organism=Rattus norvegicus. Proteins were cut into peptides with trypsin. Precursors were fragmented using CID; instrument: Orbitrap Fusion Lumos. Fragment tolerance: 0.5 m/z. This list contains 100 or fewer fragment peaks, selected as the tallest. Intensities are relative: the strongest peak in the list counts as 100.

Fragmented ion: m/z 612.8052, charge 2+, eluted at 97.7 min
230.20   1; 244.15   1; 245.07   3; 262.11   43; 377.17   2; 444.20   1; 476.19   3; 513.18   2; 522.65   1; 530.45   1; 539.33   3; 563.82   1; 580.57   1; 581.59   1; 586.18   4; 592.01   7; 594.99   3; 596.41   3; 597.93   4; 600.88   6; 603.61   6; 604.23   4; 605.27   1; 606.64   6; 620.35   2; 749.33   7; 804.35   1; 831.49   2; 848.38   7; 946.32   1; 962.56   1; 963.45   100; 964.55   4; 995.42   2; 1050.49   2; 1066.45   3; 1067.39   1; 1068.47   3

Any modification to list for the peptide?
Yes, this peptide carries a TMT 6/10/11-plex tag on the N-terminus.

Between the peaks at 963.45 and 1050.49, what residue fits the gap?
The interval measures 87.04 and matches serine (S), residue mass 87.03.

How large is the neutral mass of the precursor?
Take the m/z, subtract 1.00728, multiply what remains by 2, and you get 1223.596 Da.

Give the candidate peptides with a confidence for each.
{"[TMT6plex]-FNEEVDSR": "99%"}

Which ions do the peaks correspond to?
262.11 [y2], 476.19 [y4], 749.33 [b4], 963.45 [b6], 1050.49 [b7], 245.07 [y2-NH3], 964.55 [b6 iso1]

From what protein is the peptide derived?
Complex I assembly factor ACAD9, mitochondrial (Acad9, B1WC61), residues 82 to 89.